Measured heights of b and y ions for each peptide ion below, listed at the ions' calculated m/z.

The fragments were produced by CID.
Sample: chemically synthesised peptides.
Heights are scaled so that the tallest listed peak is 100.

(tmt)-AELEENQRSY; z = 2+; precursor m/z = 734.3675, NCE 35
269.113 5 y2
301.207 17 b1
425.214 9 y3
430.250 57 b2
543.334 35 b3
553.273 15 y4
600.315 100 b8++
643.831 37 b9++
667.316 61 y5
672.377 90 b4
796.358 56 y6
801.419 74 b5
915.462 28 b6
925.401 24 y7
1038.485 51 y8
1043.521 24 b7
1167.528 24 y9

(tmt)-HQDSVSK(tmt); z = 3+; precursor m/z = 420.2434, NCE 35
188.642 1 y1++
232.158 3 y2++
248.147 6 b2++
281.692 3 y3++
305.661 28 b3++
349.177 41 b4++
367.229 15 b1
376.276 27 y1
382.721 2 y5++
398.711 29 b5++
442.227 10 b6++
446.750 3 y6++
463.308 100 y2
495.288 2 b2
562.376 14 y3
610.315 3 b3
649.408 9 y4
697.347 6 b4
764.435 2 y5

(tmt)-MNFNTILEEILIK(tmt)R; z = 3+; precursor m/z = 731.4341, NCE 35
323.234 3 y3++
361.211 18 b1
379.776 6 y4++
436.318 71 y5++
475.254 29 b2
500.839 79 y6++
532.377 38 y2
565.361 12 y7++
622.322 47 b3
645.461 24 y3
678.445 9 y9++
736.365 15 b4
758.545 32 y4
785.990 21 y11++
837.413 50 b5
859.524 32 y12++
871.629 21 y5
916.546 100 y13++
950.497 68 b6
1000.672 32 y6
1009.592 82 b13++
1063.581 26 b7
1129.714 24 y7
1192.623 24 b8
1242.798 24 y8
1321.666 29 b9
1355.882 6 y9
1434.750 6 b10
1547.834 3 b11
1660.918 3 b12

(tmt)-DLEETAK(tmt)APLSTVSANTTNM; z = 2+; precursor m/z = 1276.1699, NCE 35
458.281 4 b2
580.240 1 y5
587.324 14 b3
651.277 1 y6
716.366 14 b4
738.309 4 y7
763.945 17 b10++
807.461 13 b11++
817.414 11 b5
837.377 1 y8
857.985 18 b12++
888.451 11 b6
907.519 22 b13++
918.490 1 y16++
938.425 2 y9
951.035 30 b14++
986.554 12 b15++
1025.457 3 y10
1043.575 64 b16++
1094.099 24 b17++
1144.623 15 b18++
1201.644 82 b19++
1235.594 22 y12
1245.709 75 b7
1306.631 5 y13
1316.746 100 b8
1413.799 3 b9
1526.883 23 b10
1613.915 8 b11
1663.889 8 y14
1714.963 5 b12
1734.926 5 y15
1814.031 15 b13
1835.973 5 y16
1901.063 5 b14
1965.016 4 y17
1972.100 5 b15

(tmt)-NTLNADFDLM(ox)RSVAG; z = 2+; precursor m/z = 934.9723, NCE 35
749.397 50 y7
858.452 100 b6
861.938 25 b13++
897.456 25 b14++
1011.493 50 y9
1120.547 88 b8

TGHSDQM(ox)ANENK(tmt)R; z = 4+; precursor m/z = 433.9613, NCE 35
249.601 6 b5++
259.159 3 y4+++
266.692 1 y2++
296.135 7 b3
297.173 2 y5+++
313.630 5 b6++
320.852 3 y6+++
323.714 11 y3++
369.864 29 y7+++
383.167 1 b4
387.148 19 b7++
388.235 18 y4++
412.550 28 y8+++
422.666 9 b8++
445.256 48 y5++
450.893 3 y9+++
479.688 8 b9++
480.775 100 y6++
498.194 16 b5
520.242 2 b12+++
525.590 3 y11+++
544.209 4 b10++
554.293 58 y7++
618.322 2 y8++
626.253 9 b6

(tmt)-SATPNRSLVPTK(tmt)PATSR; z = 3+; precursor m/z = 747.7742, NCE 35
317.202 14 b1
388.239 17 b2
428.746 28 b6++
434.236 3 y4
444.777 10 y6++
472.262 17 b7++
489.287 41 b3
495.301 10 y7++
528.804 31 b8++
531.289 34 y5
543.827 76 y8++
578.338 41 b9++
586.340 17 b4
593.361 21 y9++
626.864 10 b10++
649.903 21 y10++
677.388 38 b11++
693.419 10 y11++
700.383 38 b5
771.470 14 y12++
828.491 10 y13++
856.017 21 b12++
856.484 21 b6
877.018 45 y14++
888.546 24 y6
904.543 10 b13++
927.542 21 y15++
940.062 21 b14++
943.516 7 b7
963.060 17 y16++
989.594 10 y7
990.586 21 b15++
1034.102 100 b16++
1056.600 17 b8
1086.647 66 y8
1155.668 21 b9
1185.715 17 y9
1298.799 7 y10
1385.831 10 y11

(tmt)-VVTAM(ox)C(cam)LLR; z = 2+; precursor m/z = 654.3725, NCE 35
288.203 5 y2
329.239 89 b1
390.199 1 y6++
401.287 9 y3
428.307 57 b2
440.723 2 y7++
490.257 1 y8++
529.355 30 b3
561.318 13 y4
600.392 56 b4
708.353 9 y5
747.427 16 b5
779.390 18 y6
880.438 54 y7
907.458 21 b6
979.506 100 y8
1020.542 26 b7
1133.626 31 b8

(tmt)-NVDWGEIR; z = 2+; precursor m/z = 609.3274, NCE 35
175.119 2 y1
288.203 36 y2
344.213 4 b1
443.282 4 b2
558.308 100 b3
660.346 88 y5
744.388 3 b4
775.373 3 y6
801.409 3 b5
874.442 2 y7
930.452 46 b6
1043.536 6 b7

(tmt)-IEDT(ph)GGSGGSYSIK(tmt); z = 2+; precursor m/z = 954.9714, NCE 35
343.254 9 b1
376.276 38 y1
470.769 2 y7++
472.297 15 b2
489.360 12 y2
571.306 1 y10++
576.392 15 y3
587.324 49 b3
661.813 3 y11++
719.327 1 y12++
739.455 9 y4
768.338 7 b4
783.848 6 y13++
825.359 5 b5
826.487 13 y5
882.381 10 b6
883.509 25 y6
940.530 16 y7
969.413 3 b7
1026.434 4 b8
1027.562 10 y8
1083.456 5 b9
1084.584 10 y9
1141.605 100 y10
1170.488 1 b10
1322.619 15 y11
1333.551 2 b11
1420.583 3 b12
1437.646 4 y12
1533.667 8 b13
1566.689 1 y13

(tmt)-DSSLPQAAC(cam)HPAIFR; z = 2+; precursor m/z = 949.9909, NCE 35
322.187 2 y2
345.197 15 b1
432.229 8 b2
435.271 4 y3
450.729 1 y7++
506.309 3 y4
519.261 33 b3
603.361 28 y5
632.345 47 b4
634.322 7 y11++
648.814 5 b10++
690.864 1 y12++
697.340 3 b11++
729.398 6 b5
732.859 16 b12++
734.380 9 y13++
740.420 15 y6
777.896 6 y14++
789.401 12 b13++
857.457 18 b6
862.935 12 b14++
900.451 26 y7
928.494 18 b7
971.488 15 y8
999.531 10 b8
1042.525 17 y9
1159.562 10 b9
1170.584 5 y10
1267.636 100 y11
1296.620 13 b10
1380.720 7 y12
1393.673 1 b11
1464.710 4 b12
1467.753 4 y13
1554.785 13 y14
1577.794 3 b13
1724.863 7 b14

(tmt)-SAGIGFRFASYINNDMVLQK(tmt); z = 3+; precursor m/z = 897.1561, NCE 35
317.202 3 b1
358.747 2 y4++
376.276 18 y1
388.239 3 b2
445.261 5 b3
459.772 6 b7++
504.334 14 y2
533.306 2 b8++
558.345 6 b4
568.824 2 b9++
595.824 2 y8++
612.340 3 b10++
615.366 3 b5
617.418 28 y3
652.366 2 y9++
693.872 9 b11++
716.487 13 y4
733.897 3 y10++
750.414 10 b12++
762.435 5 b6
777.413 4 y11++
807.435 18 b13++
812.932 5 y12++
847.527 40 y5
864.457 33 b14++
886.466 6 y13++
918.536 3 b7
921.970 100 b15++
962.554 9 y6
964.517 3 y14++
987.491 30 b16++
1037.025 32 b17++
1038.051 16 y15++
1065.604 3 b8
1066.562 8 y16++
1076.597 6 y7
1093.567 17 b18++
1123.104 3 y17++
1136.641 3 b9
1151.614 7 y18++
1157.596 15 b19++
1187.133 10 y19++
1190.640 7 y8
1223.673 4 b10
1303.724 2 y9
1386.737 2 b11
1499.821 2 b12
1613.864 1 b13
1842.934 1 b15

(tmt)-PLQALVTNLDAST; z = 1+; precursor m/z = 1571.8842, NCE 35
440.307 2 b2
568.366 30 b3
639.403 41 b4
752.487 65 b5
851.555 80 b6
952.603 32 b7
1066.646 38 b8
1179.730 45 b9
1294.757 100 b10
1365.794 48 b11
1452.826 50 b12

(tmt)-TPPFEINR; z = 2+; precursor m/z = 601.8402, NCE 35
175.119 3 y1
331.218 36 b1
388.208 2 y6++
402.246 18 y3
428.271 1 b2
436.735 13 y7++
531.289 1 y4
672.392 4 b4
678.357 2 y5
775.410 7 y6
801.434 22 b5
872.462 100 y7
914.518 6 b6
1028.561 8 b7